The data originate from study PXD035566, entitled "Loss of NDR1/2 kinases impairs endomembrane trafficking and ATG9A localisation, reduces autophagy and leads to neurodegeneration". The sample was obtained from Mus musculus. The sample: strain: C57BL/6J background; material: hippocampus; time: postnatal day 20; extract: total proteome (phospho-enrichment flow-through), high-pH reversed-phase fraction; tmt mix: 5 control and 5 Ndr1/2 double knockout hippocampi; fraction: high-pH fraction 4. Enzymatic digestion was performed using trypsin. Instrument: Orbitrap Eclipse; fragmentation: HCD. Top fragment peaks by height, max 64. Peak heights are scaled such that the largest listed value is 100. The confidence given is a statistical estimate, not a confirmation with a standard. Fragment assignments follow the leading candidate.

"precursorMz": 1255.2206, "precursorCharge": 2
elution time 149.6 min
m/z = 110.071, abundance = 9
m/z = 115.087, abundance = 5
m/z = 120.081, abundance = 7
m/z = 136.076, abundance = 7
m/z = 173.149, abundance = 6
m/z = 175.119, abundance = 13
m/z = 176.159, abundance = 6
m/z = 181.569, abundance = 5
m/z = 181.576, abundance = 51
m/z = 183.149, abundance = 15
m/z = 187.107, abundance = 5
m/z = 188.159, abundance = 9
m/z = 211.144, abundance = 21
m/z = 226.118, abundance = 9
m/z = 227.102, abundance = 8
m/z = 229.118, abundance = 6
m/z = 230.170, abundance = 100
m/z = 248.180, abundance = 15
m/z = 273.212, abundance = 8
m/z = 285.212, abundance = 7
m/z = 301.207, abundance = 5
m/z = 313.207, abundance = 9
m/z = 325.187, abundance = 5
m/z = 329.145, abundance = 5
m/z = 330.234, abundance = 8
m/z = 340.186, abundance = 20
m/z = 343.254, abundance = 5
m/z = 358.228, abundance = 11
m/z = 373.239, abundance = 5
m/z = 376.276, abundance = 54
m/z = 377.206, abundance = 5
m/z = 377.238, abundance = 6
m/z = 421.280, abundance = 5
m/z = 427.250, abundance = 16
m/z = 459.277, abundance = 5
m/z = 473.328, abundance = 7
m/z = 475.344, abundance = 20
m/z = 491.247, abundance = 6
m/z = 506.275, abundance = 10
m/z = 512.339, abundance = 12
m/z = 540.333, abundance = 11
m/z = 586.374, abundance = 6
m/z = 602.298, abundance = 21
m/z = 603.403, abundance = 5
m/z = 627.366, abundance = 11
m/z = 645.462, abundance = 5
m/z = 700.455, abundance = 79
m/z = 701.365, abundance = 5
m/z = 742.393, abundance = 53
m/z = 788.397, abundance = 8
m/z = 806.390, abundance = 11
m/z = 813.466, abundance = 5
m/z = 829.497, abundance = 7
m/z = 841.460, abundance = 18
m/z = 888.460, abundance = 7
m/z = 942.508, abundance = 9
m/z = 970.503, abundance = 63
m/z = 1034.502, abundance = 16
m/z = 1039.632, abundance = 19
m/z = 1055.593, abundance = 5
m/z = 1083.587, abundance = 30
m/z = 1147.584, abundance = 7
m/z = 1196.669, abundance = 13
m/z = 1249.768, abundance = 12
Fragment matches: y1 +K(tmt) at 376.276, y2 +V at 475.344, y3 +Q at 603.403, y4 +P at 700.455, y5 +E at 829.497, y7 +PL at 1039.632, y9 +PL at 1249.768, b1 +(tmt)-M(ox) at 377.206, b2 +N at 491.247, b5 +LSD at 806.390, b7 +VE at 1034.502, b8 +L at 1147.584, y3-NH3 at 586.374, b2-CH4SO at 427.250, b3-CH4SO at 540.333, b4-CH4SO at 627.366, b5-CH4SO at 742.393, b6-CH4SO at 841.460, b7-CH4SO at 970.503, b8-CH4SO at 1083.587, b9-CH4SO at 1196.669, internal PQV at 325.187, internal PLE at 340.186, internal IPLP at 421.280, cleaved tag at 230.170
Potential peptides:
* (tmt)-M(ox)NLSDVELIPLPLEPQVK(tmt), 0.99
Monoisotopic mass: 2508.4279 Da
Matched intensity: 62%
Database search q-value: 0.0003
Source protein: Phosphatidylinositol 3-kinase catalytic subunit type 3 (Pik3c3, Q6PF93)
Organism: Mus musculus
Residues whose order the peaks leave open: L3-D5, V6-E7, P10-L11, P12-L13